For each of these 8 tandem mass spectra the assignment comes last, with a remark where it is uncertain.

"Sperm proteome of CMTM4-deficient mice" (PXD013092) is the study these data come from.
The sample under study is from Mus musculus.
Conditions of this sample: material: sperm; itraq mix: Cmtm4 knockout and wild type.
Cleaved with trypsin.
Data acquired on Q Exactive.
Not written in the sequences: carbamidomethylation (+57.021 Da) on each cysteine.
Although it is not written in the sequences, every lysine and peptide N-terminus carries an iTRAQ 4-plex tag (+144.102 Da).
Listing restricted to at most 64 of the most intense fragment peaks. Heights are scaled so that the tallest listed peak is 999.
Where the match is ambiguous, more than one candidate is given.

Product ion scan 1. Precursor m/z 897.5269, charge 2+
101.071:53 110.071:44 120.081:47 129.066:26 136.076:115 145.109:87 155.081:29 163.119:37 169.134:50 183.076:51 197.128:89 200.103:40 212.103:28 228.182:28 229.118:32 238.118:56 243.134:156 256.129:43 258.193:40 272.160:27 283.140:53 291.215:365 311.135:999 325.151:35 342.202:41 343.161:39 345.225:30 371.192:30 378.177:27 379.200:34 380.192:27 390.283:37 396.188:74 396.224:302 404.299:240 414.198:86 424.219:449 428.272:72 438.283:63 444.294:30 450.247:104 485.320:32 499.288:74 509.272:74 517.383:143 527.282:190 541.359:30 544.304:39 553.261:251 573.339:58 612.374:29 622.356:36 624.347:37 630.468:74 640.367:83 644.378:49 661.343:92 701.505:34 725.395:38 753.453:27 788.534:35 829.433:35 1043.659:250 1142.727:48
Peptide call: unknown

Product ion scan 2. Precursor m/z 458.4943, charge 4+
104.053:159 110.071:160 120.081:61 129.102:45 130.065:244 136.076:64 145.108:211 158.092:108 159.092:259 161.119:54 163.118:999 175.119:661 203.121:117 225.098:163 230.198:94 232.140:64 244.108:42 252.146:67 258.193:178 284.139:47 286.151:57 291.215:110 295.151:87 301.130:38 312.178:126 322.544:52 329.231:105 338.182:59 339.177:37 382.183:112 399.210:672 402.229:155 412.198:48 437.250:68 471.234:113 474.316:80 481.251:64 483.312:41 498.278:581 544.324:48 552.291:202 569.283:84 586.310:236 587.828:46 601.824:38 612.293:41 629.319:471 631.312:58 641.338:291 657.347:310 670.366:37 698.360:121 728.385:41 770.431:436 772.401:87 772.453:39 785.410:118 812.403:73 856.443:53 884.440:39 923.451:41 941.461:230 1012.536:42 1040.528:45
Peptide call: no peptide assigned

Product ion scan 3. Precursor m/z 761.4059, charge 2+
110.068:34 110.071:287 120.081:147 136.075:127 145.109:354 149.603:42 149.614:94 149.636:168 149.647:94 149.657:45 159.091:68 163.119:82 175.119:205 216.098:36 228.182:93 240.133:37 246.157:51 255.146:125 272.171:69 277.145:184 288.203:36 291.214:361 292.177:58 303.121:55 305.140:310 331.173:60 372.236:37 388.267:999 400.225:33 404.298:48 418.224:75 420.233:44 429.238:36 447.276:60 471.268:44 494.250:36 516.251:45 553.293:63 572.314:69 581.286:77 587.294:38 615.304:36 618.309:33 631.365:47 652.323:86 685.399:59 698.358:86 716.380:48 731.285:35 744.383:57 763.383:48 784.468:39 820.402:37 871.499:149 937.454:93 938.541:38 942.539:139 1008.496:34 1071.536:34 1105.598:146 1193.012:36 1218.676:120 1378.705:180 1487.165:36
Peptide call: none found

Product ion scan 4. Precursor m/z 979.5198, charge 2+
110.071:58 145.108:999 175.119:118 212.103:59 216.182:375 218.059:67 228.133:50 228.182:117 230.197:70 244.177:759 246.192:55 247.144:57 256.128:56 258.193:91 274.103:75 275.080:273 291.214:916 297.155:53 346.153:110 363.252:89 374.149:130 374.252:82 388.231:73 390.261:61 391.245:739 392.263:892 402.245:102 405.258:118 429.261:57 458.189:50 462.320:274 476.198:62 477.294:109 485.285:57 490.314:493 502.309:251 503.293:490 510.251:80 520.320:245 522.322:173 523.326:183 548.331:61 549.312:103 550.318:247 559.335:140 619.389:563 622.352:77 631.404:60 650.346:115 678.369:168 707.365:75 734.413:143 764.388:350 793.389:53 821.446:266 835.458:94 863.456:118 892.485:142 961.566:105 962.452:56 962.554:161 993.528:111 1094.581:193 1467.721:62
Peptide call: none found

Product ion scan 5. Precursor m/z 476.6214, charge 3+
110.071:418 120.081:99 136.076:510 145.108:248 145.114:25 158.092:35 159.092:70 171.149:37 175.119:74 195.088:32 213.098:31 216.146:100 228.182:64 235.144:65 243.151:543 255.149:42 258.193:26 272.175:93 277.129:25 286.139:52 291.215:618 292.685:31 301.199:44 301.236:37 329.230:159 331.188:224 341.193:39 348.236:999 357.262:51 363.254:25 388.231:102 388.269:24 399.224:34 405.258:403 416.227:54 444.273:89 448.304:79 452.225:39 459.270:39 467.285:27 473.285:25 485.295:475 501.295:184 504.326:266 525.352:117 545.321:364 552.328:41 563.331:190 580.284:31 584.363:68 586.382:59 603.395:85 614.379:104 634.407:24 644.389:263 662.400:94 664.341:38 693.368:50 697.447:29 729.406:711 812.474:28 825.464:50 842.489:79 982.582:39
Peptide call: AIFSVYVVNK [confident]
Explained peaks: 291.215 y1 | 136.076 immonium Y | 405.258 y2 | 545.321 b4-H2O | 504.326 y3 | 644.389 b5-H2O | 145.108 whole tag | 563.331 b4 | 329.230 b2 | 388.231 y2-NH3 | 216.146 b1 | 120.081 immonium F | 662.400 b5 | 603.395 y4 | 448.304 a3 | 825.464 b6 | 301.236 a2 | 634.407 a5

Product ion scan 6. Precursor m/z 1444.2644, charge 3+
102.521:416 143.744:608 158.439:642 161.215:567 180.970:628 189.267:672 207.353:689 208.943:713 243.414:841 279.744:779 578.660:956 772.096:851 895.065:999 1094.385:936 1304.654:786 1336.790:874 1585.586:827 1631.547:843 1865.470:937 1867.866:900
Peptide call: no confident match

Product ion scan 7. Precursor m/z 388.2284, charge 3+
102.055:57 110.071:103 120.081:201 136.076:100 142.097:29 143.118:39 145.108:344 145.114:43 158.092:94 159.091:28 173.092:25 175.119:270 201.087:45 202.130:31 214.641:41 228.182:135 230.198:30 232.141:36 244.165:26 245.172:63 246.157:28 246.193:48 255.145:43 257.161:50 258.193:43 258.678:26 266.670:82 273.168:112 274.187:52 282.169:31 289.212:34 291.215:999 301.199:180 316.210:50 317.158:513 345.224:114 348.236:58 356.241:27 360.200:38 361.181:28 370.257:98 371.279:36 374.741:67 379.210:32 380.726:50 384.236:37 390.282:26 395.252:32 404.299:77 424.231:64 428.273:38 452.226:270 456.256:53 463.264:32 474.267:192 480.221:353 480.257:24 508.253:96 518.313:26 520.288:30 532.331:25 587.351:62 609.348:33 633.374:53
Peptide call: KDVELDR [doubtful]
Explained peaks: 145.108 whole tag | 175.119 y1 | 158.092 y1-NH3 | 266.670 b2^2 | 102.055 immonium E | 380.726 b4^2 | 532.331 b2

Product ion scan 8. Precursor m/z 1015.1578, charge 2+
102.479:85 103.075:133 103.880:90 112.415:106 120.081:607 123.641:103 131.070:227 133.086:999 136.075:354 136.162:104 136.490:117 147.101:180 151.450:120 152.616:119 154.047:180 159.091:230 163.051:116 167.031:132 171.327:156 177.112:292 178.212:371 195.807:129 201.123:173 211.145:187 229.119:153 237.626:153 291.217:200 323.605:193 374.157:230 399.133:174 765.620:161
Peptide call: unknown